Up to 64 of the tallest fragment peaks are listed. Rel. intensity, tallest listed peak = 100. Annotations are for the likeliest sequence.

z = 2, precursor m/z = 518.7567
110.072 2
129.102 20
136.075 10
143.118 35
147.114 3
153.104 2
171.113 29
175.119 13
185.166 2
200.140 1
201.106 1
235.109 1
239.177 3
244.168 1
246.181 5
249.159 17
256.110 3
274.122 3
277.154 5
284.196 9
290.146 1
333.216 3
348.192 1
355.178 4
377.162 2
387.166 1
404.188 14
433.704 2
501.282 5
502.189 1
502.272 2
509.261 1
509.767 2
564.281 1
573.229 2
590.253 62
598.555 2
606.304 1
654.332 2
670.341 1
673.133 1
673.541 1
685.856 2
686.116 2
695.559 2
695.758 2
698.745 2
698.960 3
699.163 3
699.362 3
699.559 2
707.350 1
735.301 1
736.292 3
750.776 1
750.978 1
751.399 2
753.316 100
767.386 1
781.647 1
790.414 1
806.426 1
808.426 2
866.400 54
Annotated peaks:
ion	m/z
immonium Y	136.075
a2	143.118
b2-H2O	153.104
b2	171.113
y1	175.119
YA internal	235.109
IY-CO internal	249.159
IY internal	277.154
b3	284.196
y2	290.146
IYA internal	348.192
y6++	377.162
y3-NH3	387.166
y3	404.188
y7++	433.704
y4-NH3	502.189
y5-NH3	573.229
y5	590.253
y6-H2O	735.301
y6-NH3	736.292
y6	753.316
y7	866.400
What it could be:
1) AVIYADNDR, 99%
Elemental formula: C44H69N13O16
Calculated mass: 1035.4985 Da
Intensity explained: 78%
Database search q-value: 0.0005
From protein: Elongation factor G (fusA, B2UMU2)

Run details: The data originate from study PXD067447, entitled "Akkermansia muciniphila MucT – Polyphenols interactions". Derived from Akkermansia muciniphila ATCC BAA-835. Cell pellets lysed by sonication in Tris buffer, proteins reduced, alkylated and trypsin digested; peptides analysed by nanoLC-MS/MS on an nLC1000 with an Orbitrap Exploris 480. Proteins were subjected to digestion with trypsin. Spectra from Orbitrap Exploris 480, fragmentation method HCD.